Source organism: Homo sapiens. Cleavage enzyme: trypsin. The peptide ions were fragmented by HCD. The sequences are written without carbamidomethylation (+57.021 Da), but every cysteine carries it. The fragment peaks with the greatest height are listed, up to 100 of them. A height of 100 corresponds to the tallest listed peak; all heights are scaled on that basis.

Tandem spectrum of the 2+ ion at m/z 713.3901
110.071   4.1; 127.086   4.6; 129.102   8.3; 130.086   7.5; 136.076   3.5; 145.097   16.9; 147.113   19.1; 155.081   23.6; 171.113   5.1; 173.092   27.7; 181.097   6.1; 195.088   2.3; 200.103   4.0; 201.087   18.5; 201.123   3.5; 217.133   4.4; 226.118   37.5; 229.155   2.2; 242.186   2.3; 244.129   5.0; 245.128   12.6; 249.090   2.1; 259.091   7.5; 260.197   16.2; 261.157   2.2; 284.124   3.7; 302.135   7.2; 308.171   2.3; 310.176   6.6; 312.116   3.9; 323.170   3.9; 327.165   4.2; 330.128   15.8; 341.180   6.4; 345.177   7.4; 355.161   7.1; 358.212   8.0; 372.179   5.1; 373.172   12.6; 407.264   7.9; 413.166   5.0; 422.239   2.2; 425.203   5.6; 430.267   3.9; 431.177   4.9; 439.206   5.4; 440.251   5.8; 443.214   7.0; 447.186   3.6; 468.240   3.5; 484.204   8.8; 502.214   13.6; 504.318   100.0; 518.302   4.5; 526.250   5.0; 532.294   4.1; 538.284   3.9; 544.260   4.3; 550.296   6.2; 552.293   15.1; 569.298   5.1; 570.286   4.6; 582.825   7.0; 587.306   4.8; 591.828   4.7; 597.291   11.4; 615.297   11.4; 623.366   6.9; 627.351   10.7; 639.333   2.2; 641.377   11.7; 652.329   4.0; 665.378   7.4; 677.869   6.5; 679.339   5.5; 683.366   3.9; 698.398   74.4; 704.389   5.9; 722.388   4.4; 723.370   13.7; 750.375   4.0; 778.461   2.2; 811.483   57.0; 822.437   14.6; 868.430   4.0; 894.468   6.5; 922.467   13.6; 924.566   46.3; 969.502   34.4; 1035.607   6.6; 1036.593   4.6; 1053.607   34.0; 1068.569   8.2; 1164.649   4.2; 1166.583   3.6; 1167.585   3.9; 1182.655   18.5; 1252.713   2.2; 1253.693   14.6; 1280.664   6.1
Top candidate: ATAQ[+0.9840]ELLGHPFLK, very strong, 99%
Theoretical neutral mass: 1424.7664 Da; Error: -0.5 ppm; Backbone bonds with an ion: 12 of 12; Taxon: Homo sapiens; Neutral mass: 1424.766 Da
Identified fragments:
| m/z | ion |
|---|---|
| 110.071 | imm H |
| 129.102 | y1-H2O+ |
| 130.086 | y1-NH3+ |
| 145.097 | a2+ |
| 147.113 | y1+ |
| 155.081 | b2-H2O+ |
| 171.113 | int LG |
| 173.092 | b2+ |
| 195.088 | int GH |
| 201.087 | int AQ[+0.9840] |
| 217.133 | int PF-CO |
| 226.118 | b3-H2O+ |
| 242.186 | y2-H2O+ |
| 244.129 | b3+ |
| 245.128 | int PF |
| 259.091 | int Q[+0.9840]E |
| 260.197 | y2+ |
| 284.124 | int TAQ[+0.9840]-H2O |
| 302.135 | int TAQ[+0.9840] |
| 308.171 | int LGH |
| 312.116 | int AQ[+0.9840]E-H2O |
| 330.128 | int AQ[+0.9840]E |
| 345.177 | a4+ |
| 355.161 | b4-H2O+ |
| 358.212 | int PFL |
| 372.179 | int Q[+0.9840]EL |
| 373.172 | b4+ |
| 407.264 | y3+ |
| 431.177 | int TAQ[+0.9840]E |
| 439.206 | int GHPF |
| 443.214 | int AQ[+0.9840]EL |
| 484.204 | b5-H2O+ |
| 502.214 | b5+ |
| 504.318 | y4+ |
| 518.302 | y9-H2O++ |
| 582.825 | y10-H2O++ |
| 587.306 | a6+ |
| 591.828 | y10++ |
| 597.291 | b6-H2O+ |
| 615.297 | b6+ |
| 627.351 | y11++ |
| 641.377 | y5+ |
| 677.869 | y12++ |
| 698.398 | y6+ |
| 704.389 | precursor-H2O++ |
| 811.483 | y7+ |
| 894.468 | a9+ |
| 922.467 | b9+ |
| 924.566 | y8+ |
| 1035.607 | y9-H2O+ |
| 1053.607 | y9+ |
| 1164.649 | y10-H2O+ |
| 1166.583 | b11+ |
| 1167.585 | b11+ 13C |
| 1182.655 | y10+ |
| 1253.693 | y11+ |